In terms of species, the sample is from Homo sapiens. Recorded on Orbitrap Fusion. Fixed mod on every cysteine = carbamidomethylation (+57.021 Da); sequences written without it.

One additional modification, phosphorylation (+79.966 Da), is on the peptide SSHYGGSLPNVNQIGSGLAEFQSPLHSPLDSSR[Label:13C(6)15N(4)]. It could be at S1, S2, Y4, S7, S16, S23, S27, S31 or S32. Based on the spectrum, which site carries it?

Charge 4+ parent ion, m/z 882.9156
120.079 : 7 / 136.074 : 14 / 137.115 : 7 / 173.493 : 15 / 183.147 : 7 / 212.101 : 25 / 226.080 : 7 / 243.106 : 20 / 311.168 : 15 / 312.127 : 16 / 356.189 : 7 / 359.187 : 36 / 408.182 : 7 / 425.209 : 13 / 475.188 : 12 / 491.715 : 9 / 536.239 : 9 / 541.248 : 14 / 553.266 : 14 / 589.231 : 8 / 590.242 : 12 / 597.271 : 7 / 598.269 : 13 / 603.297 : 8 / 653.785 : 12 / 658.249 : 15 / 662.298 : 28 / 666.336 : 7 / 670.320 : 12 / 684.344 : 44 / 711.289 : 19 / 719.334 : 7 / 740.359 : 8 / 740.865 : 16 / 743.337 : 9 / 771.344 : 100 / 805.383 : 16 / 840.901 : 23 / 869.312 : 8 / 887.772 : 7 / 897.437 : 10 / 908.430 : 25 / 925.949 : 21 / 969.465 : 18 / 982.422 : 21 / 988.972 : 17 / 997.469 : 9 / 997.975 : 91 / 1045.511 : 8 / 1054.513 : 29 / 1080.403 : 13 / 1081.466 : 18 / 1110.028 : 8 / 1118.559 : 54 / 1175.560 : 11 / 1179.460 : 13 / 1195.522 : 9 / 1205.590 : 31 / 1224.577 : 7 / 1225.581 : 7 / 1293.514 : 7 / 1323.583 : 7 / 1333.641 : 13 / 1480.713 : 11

S7 carries the modification: SSHYGGS[Phospho]LPNVNQIGSGLAEFQSPLHSPLDSSR[Label:13C(6)15N(4)]. Evidence: b4 at 475.188 and b6 at 589.231. Fits S7. Does not fit Y4. Localization to S7 is in line with b3 at 312.127, b4 at 475.188 and b6 at 589.231; localization to S2 is not. There is a fit between b3 at 312.127, b4 at 475.188 and b6 at 589.231 and S7, and none between b3 at 312.127, b4 at 475.188 and b6 at 589.231 and S1.

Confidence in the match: firm, 99%
Labelled peaks: y3 359.187 | y6 684.344 | y8 908.430 | y10 1118.559 | y11 1205.590 | y11(2+) 603.297 | y12 1333.641 | y13 1480.713 | y13(2+) 740.865 | y14(2+) 805.383 | y15(2+) 840.901 | y16(2+) 897.437 | y17(2+) 925.949 | y18(2+) 969.465 | y19(2+) 997.975 | y20(2+) 1054.513 | y22(2+) 1175.560 | b3 312.127 | b4 475.188 | b6 589.231 | b8 869.312 | b10 1080.403 | b11 1179.460 | b11(2+) 590.242 | b12 1293.514 | b13(2+) 711.289 | y6-18 666.336 | y19-18(2+) 988.972 | y20-18(2+) 1045.511 | y21-17(2+) 1110.028 | b7-98 658.249 | b8-98 771.344 | b10-98 982.422 | b10-98(2+) 491.715 | b11-98 1081.466 | b11-98(2+) 541.248 | b12-98 1195.522 | b12-98(2+) 598.269 | b13-98 1323.583 | b13-98(2+) 662.298 | internal PN 212.101 | internal NQ 243.106 | internal PNV 311.168 | internal NQI 356.189 | internal PNVN 425.209 | internal PNVNQ 553.266 | Imm-F 120.079 | Imm-Y 136.074